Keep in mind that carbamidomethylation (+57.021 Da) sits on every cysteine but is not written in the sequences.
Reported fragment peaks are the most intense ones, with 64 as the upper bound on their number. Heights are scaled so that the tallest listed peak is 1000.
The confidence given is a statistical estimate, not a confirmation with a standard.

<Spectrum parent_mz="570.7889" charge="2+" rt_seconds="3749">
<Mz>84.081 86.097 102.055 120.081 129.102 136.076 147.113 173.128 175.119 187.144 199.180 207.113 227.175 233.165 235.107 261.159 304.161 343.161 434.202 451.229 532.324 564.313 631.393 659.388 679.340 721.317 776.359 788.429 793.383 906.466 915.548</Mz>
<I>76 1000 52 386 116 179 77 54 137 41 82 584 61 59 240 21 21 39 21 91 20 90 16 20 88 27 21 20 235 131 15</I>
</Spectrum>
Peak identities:
| m/z | ion |
|---|---|
| 175.12 | y1 +R |
| 304.16 | y2 +E |
| 451.23 | y3 +F |
| 564.31 | y4 +I |
| 679.34 | y5 +D |
| 793.38 | y6 +N |
| 906.47 | y7 +I |
| 235.11 | b2 +SF |
| 434.20 | y3-NH3 |
| 776.36 | y6-NH3 |
| 207.11 | a2 |
| 233.17 | int(FI-CO) |
| 261.16 | int(FI) |
| 343.16 | int(IND) |
| 86.10 | immonium L/I |
| 102.06 | immonium E |
| 120.08 | immonium F |
Sequence: SFINDIFER, probability 99%
Molecular formula: C52H77N13O16
Theoretical neutral mass: 1139.5611 Da
Bond coverage: 7 of 8
Precursor neutral mass: 1139.563 Da
Peptide ends: one end was not made by the enzyme
Residues whose order the peaks leave open: S1-F2

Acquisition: Cleaved with trypsin. Tandem mass spectra were obtained on Q Exactive HF.